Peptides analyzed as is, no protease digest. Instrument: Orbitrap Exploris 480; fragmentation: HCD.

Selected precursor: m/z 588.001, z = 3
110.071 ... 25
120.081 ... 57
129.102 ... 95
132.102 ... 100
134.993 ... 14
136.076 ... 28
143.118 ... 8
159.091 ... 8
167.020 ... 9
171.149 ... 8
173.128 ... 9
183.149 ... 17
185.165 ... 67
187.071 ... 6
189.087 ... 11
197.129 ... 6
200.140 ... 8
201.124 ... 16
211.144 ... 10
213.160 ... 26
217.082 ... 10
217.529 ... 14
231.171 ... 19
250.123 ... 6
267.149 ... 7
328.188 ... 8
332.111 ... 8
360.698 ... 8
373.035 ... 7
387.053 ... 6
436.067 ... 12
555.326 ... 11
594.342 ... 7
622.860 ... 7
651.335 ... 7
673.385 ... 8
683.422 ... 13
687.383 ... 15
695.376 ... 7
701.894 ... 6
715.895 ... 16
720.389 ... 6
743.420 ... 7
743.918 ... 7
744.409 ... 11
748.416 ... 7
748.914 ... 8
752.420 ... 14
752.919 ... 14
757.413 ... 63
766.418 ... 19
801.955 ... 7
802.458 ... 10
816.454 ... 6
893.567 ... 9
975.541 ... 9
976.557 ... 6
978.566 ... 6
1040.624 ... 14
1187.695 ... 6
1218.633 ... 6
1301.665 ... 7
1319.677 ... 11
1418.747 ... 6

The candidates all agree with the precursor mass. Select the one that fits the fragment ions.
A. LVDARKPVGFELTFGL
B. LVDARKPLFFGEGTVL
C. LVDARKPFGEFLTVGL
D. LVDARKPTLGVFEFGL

Best fit: B

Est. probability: 99%
Matched peaks:
132.10  y_1
231.17  y_2
213.16  b_2
328.19  b_3
555.33  b_5
683.42  b_6
1040.62  b_9
1187.70  b_10
622.86  b_11++
687.38  b_12++
715.90  b_13++
766.42  b_14++
673.39  y_12-H2O++
757.41  b_14-H2O++
185.17  a_2
173.13  TV-CO internal
183.15  PL-CO internal
187.07  DA internal
201.12  TV internal
211.14  PL internal
120.08  imm. F